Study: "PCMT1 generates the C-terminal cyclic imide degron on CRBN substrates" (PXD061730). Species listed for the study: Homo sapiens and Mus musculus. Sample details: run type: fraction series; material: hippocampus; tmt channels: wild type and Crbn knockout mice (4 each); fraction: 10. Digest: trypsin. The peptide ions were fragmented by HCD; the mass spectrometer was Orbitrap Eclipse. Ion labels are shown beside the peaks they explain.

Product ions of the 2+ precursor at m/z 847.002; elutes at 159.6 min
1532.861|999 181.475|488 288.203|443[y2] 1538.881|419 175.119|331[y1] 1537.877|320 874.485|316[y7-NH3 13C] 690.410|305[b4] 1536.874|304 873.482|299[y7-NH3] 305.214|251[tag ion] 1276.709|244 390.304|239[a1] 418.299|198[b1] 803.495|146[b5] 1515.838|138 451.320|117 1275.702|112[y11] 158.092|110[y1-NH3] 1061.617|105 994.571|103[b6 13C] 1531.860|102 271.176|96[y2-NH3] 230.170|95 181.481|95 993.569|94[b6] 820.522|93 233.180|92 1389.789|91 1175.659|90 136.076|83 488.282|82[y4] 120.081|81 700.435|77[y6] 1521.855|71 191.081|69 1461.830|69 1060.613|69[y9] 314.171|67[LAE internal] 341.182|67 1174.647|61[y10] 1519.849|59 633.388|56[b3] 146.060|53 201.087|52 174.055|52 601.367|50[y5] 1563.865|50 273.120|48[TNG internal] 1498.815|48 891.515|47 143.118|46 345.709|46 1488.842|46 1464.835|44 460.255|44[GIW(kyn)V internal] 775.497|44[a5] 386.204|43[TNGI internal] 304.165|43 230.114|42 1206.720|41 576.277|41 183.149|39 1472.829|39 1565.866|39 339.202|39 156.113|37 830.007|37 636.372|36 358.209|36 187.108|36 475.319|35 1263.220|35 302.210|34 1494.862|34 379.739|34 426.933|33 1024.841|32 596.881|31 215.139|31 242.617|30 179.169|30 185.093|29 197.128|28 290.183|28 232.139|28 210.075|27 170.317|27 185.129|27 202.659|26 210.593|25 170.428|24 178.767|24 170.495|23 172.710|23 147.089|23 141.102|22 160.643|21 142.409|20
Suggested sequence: (tmtpro)-LTNGIW(kyn)VLAELR
Match confidence: 0.90
Other candidates: none
Explained intensity: 38% | Bonds covered: 10 of 11 | Precursor neutral mass: 1691.989 Da | Order taken from the database: A9-E10